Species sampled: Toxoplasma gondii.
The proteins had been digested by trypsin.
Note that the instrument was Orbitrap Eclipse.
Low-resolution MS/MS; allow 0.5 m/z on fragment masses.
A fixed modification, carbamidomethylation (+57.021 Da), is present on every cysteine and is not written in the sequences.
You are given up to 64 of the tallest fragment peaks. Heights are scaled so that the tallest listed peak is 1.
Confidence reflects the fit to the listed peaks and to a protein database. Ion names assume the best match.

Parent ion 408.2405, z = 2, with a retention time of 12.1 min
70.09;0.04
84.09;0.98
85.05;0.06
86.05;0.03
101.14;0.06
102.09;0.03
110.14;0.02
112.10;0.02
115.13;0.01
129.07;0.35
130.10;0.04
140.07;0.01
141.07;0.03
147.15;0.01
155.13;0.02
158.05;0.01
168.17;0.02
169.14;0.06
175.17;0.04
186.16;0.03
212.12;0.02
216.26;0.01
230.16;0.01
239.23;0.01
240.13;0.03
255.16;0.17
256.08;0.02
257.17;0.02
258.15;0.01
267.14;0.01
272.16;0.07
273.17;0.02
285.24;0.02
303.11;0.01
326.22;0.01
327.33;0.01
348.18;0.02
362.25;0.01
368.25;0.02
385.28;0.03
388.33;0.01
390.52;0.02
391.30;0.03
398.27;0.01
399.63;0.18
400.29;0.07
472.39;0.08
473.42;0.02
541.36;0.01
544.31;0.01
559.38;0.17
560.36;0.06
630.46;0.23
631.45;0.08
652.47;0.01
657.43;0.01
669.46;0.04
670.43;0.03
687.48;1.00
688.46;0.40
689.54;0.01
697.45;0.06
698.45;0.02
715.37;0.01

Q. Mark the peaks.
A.
175.17	y1
272.16	y2
385.28	y3
472.39	y4
559.38	y5
630.46	y6
687.48	y7
186.16	b2
255.16	y2-NH3
669.46	y7-H2O
169.14	b2-NH3
240.13	b3-NH3
101.14	a1
399.63	parent-H2O²⁺
70.09	imm. P
473.42	y4+i
560.36	y5+i
631.45	y6+i
688.46	y7+i

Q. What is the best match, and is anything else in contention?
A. KGASSLPR [confident]